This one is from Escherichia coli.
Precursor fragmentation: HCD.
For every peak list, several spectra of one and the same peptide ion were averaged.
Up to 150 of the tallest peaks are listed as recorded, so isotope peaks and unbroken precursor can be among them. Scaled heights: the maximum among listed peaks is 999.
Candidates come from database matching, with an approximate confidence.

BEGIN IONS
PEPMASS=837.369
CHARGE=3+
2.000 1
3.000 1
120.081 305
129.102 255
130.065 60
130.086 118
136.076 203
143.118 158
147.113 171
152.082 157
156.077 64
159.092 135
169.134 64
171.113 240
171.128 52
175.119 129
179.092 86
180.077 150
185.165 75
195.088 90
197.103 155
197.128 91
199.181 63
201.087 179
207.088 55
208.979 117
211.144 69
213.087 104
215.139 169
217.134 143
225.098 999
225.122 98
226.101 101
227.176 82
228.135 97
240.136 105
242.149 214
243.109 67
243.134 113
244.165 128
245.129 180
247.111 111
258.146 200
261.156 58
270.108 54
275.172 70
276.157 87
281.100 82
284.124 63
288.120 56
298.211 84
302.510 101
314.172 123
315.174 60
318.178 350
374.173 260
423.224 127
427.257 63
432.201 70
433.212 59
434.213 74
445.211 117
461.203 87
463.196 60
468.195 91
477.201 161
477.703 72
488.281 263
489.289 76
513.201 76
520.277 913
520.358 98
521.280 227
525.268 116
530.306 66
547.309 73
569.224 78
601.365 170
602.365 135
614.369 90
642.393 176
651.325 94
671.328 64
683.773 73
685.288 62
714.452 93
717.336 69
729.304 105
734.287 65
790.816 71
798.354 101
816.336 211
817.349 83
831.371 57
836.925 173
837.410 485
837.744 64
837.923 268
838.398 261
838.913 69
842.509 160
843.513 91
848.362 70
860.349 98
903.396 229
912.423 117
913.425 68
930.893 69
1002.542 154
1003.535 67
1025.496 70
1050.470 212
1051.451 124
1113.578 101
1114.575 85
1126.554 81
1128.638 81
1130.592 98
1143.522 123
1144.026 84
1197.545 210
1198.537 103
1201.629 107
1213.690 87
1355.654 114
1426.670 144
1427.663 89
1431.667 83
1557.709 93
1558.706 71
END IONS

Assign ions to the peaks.
* 225.098 = b2
* 520.277 = y4
* 120.081 = immonium F
* 374.173 = internal PFE
* 129.102 = y1-H2O
* 521.280 = y4 isotope
* 816.336 = b7
* 258.146 = y2-H2O
* 147.113 = y1
* 477.201 = b8 2+
* 197.103 = a2
* 1426.670 = y12
* 423.224 = y3
* 1051.451 = y17 2+
* 1143.522 = y19 2+
* 130.086 = y1-NH3
* 912.423 = y7
* 1355.654 = y11
* 729.304 = internal PSFEMH
* 226.101 = b2 isotope
* 651.325 = y5
* 1557.709 = y13
* 468.195 = b8-H2O 2+
* 1427.663 = y12 isotope
* 276.157 = y2
* 461.203 = internal PSFE
* 1144.026 = y19 2+ isotope
* 817.349 = b7 isotope
* 1126.554 = y9
* 569.224 = b10-H2O 2+
* 683.773 = b12-H2O 2+
* 477.703 = b8 2+ isotope
* 1558.706 = y13 isotope
* 790.816 = b14-H2O 2+
* 1025.496 = y8
* 848.362 = b15-NH3 2+
* 913.425 = y7 isotope
* 734.287 = b13-H2O 2+
* 685.288 = b6
* 130.065 = y2-NH3 2+
* 831.371 = parent-H2O 3+
* 207.088 = b2-H2O

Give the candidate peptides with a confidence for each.
  HSPSFEMHMANDTLNFMPFEK (99%)